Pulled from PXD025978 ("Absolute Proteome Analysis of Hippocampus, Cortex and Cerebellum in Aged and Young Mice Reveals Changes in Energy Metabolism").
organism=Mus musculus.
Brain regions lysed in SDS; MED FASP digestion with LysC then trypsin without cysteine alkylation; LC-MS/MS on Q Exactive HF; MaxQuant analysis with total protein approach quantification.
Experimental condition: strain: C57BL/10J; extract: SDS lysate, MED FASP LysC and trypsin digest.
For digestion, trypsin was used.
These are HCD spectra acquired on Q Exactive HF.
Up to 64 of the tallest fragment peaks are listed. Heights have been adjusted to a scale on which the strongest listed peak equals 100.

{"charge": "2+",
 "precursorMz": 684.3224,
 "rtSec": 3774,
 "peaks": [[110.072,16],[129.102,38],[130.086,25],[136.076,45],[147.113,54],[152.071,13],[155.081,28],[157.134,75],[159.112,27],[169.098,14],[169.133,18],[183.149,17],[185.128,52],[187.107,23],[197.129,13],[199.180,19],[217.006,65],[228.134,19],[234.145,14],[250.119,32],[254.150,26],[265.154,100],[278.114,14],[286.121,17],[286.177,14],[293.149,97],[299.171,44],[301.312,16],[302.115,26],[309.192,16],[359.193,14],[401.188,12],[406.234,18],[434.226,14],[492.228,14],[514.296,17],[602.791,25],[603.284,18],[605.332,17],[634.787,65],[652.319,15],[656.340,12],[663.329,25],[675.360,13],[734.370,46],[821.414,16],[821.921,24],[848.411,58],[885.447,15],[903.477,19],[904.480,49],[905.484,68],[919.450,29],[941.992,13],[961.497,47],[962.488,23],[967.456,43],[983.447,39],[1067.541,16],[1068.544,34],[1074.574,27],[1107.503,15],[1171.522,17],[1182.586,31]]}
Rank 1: VPGMPM[Oxidation]SDQYVK
Match probability: 0.50
Lower-ranked matches: VPGM[Oxidation]PMSDQYVK (0.45)
The doubt is over which residue is modified.
Protein: AP-3 complex subunit delta-1 (Ap3d1, O54774); Location: 715-726; Neutral mass: 1366.630 Da
Identified fragments (top candidate): y11^2 (634.787), y1 (147.113), immonium Y (136.076), y8 (983.447), y1-18 (129.102), y8-64 (919.450), b3 (254.150), y1-17 (130.086), y11-64^2 (602.791), a2 (169.133), y10 (1171.522), y5 (652.319), y8^2 (492.228), b2 (197.129)